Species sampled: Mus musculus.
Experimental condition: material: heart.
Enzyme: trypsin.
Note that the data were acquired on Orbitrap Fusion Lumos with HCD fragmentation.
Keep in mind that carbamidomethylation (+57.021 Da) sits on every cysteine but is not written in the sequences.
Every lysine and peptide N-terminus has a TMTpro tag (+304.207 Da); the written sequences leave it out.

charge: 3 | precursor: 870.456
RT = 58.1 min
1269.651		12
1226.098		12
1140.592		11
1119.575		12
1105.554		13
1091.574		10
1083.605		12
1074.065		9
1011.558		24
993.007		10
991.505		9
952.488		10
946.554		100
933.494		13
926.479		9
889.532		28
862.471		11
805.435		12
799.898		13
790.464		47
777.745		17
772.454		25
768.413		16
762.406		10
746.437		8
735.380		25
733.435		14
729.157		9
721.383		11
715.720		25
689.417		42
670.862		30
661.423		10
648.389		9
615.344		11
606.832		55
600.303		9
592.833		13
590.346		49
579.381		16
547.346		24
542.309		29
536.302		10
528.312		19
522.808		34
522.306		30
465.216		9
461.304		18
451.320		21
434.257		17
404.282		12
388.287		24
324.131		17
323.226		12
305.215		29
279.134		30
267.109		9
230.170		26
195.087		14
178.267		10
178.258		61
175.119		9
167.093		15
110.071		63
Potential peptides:
* GVEVTVGHEQEEGGKWPY - 0.99
PTMs: only the fixed ones; Intensity explained: 55%; Bonds covered: 13 of 17; Measured neutral mass: 2608.346 Da; Stretches of unproven order: G1-V2, G13-K15, P17-Y18
Marked peaks:
ion	m/z
y2 +PY	279.13
y3 +W	465.22
y6 +GGK	1011.56
y7 +E	1140.59
y8 +E	1269.65
b2 +GV	461.30
b3 +E	590.35
b4 +V	689.42
b5 +T	790.46
b6 +V	889.53
b7 +G	946.55
b8 +H	1083.61
b8^2	542.31
b9^2 +E	606.83
b10^2 +Q	670.86
b11^2 +E	735.38
b12^2 +E	799.90
b5-18	772.45
a4	661.42
internal GH-28	167.09
internal GH	195.09
internal HE	267.11
internal GHE	324.13
internal GGKW	733.44
imm H	110.07
whole tag	305.22